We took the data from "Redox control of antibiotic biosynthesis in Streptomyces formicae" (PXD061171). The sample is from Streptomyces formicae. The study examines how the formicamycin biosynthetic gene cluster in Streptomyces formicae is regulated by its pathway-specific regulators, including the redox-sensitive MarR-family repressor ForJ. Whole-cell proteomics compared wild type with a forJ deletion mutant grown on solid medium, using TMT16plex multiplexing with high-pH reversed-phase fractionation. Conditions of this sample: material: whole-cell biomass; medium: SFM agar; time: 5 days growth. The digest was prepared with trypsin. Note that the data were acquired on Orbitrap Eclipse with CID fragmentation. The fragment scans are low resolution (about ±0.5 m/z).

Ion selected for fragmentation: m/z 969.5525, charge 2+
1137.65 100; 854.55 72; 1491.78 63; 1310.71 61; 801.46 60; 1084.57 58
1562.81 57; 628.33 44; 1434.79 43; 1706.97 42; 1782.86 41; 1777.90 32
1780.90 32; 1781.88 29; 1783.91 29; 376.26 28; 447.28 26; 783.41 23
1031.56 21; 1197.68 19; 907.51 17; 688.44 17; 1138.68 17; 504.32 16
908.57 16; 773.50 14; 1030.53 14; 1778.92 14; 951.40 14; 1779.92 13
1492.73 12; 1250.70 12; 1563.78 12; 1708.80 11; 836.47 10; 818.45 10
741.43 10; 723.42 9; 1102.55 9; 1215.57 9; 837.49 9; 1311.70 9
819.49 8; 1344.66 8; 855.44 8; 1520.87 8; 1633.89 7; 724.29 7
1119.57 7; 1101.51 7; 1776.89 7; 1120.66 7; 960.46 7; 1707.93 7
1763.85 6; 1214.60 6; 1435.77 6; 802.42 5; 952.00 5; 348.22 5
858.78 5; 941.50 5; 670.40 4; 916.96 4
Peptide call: [+304.2071]-AAGPSLPADLLPIADGR (prob. 0.99)
Mass error: -0.1 ppm
Protein match: Regulatory protein (KY5_5875c, A0A291QHH1)
Protein positions: 139-155
Taxon: Streptomyces formicae
Precursor neutral mass: 1937.090 Da
Residues whose order the peaks leave open: P4-S5, P7-D9, P12-I13, A14-D15
Explained peaks:
| m/z | ion |
|---|---|
| 628.33 | y(6) |
| 741.43 | y(7) +L |
| 854.55 | y(8) +L |
| 1137.65 | y(11) +PAD |
| 1250.70 | y(12) +L |
| 1434.79 | y(14) +PS |
| 1491.78 | y(15) +G |
| 1562.81 | y(16) +A |
| 376.26 | b(1) +[+304.2071]-A |
| 447.28 | b(2) +A |
| 504.32 | b(3) +G |
| 688.44 | b(5) +PS |
| 801.46 | b(6) +L |
| 1084.57 | b(9) +PAD |
| 1197.68 | b(10) +L |
| 1310.71 | b(11) +L |
| 1520.87 | b(13) +PI |
| 1706.97 | b(15) +AD |
| 1763.85 | b(16) +G |
| 723.42 | y(7)-H2O |
| 836.47 | y(8)-H2O |
| 1119.57 | y(11)-H2O |
| 670.40 | b(5)-H2O |
| 783.41 | b(6)-H2O |
| 348.22 | a(1) |
| 773.50 | a(6) |
| 941.50 | a(8) |
| 960.46 | prec-H2O++ |
| 802.42 | b(6) 13C |
| 855.44 | y(8) 13C |
| 1138.68 | y(11) 13C |
| 1311.70 | b(11) 13C |
| 1435.77 | y(14) 13C |
| 1492.73 | y(15) 13C |
| 1563.78 | y(16) 13C |
| 1707.93 | b(15) 13C |